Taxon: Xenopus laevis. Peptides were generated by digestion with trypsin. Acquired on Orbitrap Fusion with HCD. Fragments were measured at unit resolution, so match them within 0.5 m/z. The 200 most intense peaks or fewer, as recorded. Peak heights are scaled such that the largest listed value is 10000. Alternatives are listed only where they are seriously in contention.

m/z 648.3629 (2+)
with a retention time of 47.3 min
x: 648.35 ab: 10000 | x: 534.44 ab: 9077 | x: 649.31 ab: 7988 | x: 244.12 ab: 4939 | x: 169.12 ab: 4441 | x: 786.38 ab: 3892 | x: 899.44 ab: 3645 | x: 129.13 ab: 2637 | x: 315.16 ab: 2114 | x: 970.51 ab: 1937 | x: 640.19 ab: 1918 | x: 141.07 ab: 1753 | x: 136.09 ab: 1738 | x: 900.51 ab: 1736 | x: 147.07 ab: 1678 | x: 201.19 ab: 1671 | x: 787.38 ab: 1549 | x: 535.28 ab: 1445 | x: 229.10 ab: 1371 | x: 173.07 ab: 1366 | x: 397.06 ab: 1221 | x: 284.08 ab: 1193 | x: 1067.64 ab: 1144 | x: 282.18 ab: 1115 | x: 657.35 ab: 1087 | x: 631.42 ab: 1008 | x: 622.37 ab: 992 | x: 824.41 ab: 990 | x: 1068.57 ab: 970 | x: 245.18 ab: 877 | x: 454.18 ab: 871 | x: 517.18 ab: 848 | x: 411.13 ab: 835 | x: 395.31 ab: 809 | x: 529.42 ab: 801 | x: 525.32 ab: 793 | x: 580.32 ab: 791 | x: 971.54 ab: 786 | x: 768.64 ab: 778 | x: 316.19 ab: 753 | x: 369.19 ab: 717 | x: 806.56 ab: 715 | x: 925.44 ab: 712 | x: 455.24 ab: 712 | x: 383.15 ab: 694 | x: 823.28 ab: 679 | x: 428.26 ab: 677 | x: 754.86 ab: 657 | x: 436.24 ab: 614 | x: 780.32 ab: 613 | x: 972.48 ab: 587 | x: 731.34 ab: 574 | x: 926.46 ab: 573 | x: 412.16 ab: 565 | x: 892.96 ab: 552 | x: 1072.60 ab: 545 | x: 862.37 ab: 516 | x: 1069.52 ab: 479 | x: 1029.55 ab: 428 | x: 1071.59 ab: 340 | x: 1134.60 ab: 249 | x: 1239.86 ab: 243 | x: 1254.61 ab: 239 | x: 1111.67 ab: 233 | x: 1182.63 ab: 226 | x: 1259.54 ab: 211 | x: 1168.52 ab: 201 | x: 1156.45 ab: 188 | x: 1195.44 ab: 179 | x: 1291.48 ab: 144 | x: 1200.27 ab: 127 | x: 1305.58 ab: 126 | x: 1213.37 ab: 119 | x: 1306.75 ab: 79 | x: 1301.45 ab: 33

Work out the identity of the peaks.
147.07 (y1 +K); 244.12 (y2 +P); 315.16 (y3 +A); 428.26 (y4 +I); 529.42 (y5 +T); 657.35 (y6 +Q); 786.38 (y7 +E); 899.44 (y8 +I); 970.51 (y9 +A); 1067.64 (y10 +P); 534.44 (y10++); 1182.63 (y11 +D); 229.10 (b2 +LD); 397.06 (b4 +PA); 129.13 (y1-H2O); 411.13 (y4-NH3); 525.32 (y10-H2O++); 201.19 (a2); 369.19 (a4); 787.38 (y7 iso1); 900.51 (y8 iso1); 971.54 (y9 iso1); 1068.57 (y10 iso1)

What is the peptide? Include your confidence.
LDPAIEQTIAPK, 0.99

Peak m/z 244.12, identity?
m/z 244.12 is labelled y2, which refers to the last 2 residues (PK), charge 1+.